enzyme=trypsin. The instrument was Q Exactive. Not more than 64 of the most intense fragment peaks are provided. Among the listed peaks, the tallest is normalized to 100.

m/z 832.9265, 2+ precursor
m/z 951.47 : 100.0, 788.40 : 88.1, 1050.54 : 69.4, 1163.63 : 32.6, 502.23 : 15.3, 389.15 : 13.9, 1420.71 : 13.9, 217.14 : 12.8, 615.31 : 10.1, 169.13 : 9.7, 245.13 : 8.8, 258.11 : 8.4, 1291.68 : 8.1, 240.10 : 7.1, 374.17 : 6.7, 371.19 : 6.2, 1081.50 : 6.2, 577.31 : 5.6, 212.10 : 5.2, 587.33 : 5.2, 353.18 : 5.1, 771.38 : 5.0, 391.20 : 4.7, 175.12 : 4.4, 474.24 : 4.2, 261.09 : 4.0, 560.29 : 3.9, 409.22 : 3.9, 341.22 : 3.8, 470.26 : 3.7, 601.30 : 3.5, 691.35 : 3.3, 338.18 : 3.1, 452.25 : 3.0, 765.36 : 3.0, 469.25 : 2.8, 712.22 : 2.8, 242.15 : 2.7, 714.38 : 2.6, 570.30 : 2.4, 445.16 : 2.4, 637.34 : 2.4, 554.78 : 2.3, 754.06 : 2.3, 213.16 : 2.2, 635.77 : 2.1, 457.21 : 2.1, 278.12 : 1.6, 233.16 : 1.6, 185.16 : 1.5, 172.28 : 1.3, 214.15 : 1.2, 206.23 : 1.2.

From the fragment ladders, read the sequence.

Since the precursor at m/z 832.9265 has charge 2+, its neutral mass is 1663.838 Da.

y series | from C-terminus | start H2O + H+ (19.018):
y1 175.12: +156.10 = R
y2 338.18: +163.06 = Y
y3 409.22: +71.04 = A
y5 577.31: +168.09 = a gap consistent with A + P
y6 691.35: +114.04 = N
y7 788.40: +97.05 = P
y8 951.47: +163.07 = Y
y9 1050.54: +99.07 = V
y10 1163.63: +113.09 = L/I
y11 1291.68: +128.05 = Q
y12 1420.71: +129.03 = E
The gap from the last y ion to the whole peptide (MH+) is 244.14, which corresponds to a gap consistent with F + P, or L/I + M

We read the b series from the N-terminus, starting from a proton (1.007):
b2 245.13: +244.12 = a gap consistent with F + P, or L/I + M
b3 374.17: +129.04 = E
b4 502.23: +128.06 = Q
b5 615.31: +113.08 = L/I
b6 714.38: +99.07 = V

Together the steps give [244.12 Da]EQLVYPN[168.09 Da]AYR, with each open stretch written as its mass. Read L as L or I.

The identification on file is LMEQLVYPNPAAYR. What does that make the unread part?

LM accounts for the 244.12 gap (calc. 244.125).
PA accounts for the 168.09 gap (calc. 168.090).
The whole peptide comes to 1663.839 Da, against 1663.838 measured.

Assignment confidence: 99%
Peaks accounted for: y1 = 175.12; y2 = 338.18; y3 = 409.22; y5 = 577.31; y6 = 691.35; y7 = 788.40; y8 = 951.47; y9 = 1050.54; y10 = 1163.63; y11 = 1291.68; y12 = 1420.71; b2 = 245.13; b3 = 374.17; b4 = 502.23; b5 = 615.31; b6 = 714.38; y5-NH3 = 560.29; y7-NH3 = 771.38; a2 = 217.14; a4 = 474.24; a5 = 587.33; int. LV-CO = 185.16; int. PN = 212.10; int. LV = 213.16; int. QL-CO = 214.15; int. EQ-H2O = 240.10; int. QL = 242.15; int. EQ = 258.11; int. ME = 261.09; int. QLV = 341.22; int. EQL-H2O = 353.18; int. EQL = 371.19; int. MEQ = 389.15; int. EQLV = 470.26